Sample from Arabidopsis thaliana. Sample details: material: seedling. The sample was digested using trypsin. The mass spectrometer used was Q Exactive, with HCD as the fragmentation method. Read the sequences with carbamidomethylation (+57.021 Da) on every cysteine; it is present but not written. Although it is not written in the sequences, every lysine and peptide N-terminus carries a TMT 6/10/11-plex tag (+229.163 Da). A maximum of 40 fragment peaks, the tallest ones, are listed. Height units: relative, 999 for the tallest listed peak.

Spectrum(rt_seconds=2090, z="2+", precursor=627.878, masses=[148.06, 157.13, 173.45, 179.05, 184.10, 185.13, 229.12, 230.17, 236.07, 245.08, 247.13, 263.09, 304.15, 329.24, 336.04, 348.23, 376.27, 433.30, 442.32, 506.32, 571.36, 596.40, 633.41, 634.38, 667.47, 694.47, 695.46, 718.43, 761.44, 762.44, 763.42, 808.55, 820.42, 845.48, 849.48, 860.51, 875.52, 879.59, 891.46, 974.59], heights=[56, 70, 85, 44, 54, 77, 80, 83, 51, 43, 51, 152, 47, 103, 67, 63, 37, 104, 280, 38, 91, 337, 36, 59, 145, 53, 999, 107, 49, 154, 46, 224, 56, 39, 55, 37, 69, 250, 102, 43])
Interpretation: VLPGVIALDE
Assignment confidence: 99%
Modifications: only the fixed ones
Formula: C55[13C]4H100N11[15N]O17
Monoisotopic mass: 1253.7434 Da
Bond coverage: 8 of 9
Protein match: Phosphoglycerate kinase 1, chloroplastic (PGK1, Q9LD57)
Residues: 466-475
Taxon: Arabidopsis thaliana
Observed mass: 1253.741 Da
Order not fixed by the main ion series: P3-G4
Assignments: y1 = 148.06, internal-IA-CO = 157.13, internal-IA = 185.13, internal-LD = 229.12, intact tag = 230.17, y2-H2O = 245.08, y2 = 263.09, b1 = 329.24, b2 = 442.32, b4 = 596.40, a5 = 667.47, b5 = 695.46, b6 = 808.55, b7 = 879.59